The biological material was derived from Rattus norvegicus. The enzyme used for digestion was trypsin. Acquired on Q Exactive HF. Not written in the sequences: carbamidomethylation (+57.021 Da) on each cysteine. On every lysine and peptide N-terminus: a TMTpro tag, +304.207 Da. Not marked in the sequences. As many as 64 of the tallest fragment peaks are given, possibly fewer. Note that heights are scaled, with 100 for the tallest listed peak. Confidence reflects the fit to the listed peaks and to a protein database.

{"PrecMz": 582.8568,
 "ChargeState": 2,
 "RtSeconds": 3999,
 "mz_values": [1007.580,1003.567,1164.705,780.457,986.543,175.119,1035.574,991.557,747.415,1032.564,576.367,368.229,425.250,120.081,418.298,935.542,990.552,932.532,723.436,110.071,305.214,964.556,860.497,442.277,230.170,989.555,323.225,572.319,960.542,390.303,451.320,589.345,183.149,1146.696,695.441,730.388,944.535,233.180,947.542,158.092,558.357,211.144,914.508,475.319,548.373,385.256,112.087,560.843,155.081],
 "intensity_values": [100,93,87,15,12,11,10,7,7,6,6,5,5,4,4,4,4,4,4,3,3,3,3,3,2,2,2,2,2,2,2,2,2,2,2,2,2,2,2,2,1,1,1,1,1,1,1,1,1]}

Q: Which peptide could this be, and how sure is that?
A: LGTFGPLR
How sure: firm
Close rivals: none

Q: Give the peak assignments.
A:
- y1+, 175.119
- y3+, 385.256
- y4+, 442.277
- y5+, 589.345
- y7+, 747.415
- b1+, 418.298
- b2+, 475.319
- b3+, 576.367
- b4+, 723.436
- b5+, 780.457
- y1-NH3+, 158.092
- y3-NH3+, 368.229
- y4-NH3+, 425.250
- y5-NH3+, 572.319
- y7-NH3+, 730.388
- b3-H2O+, 558.357
- a1+, 390.303
- a3+, 548.373
- a4+, 695.441
- precursor+, 1164.705
- imm. R-NH3, 112.087
- imm. F, 120.081
- whole tag, 305.214